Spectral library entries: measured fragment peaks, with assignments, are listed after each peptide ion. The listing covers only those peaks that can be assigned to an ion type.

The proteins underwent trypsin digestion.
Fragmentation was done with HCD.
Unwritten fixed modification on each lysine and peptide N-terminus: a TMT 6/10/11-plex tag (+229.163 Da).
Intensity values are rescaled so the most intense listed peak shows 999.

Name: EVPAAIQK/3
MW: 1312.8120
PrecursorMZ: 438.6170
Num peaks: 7
230.172 999 intact tag
376.280 775 y1
458.286 542 b2
487.314 412 y2-NH3
504.336 981 y2
626.375 782 b4
697.414 909 b5
Match probability: 98%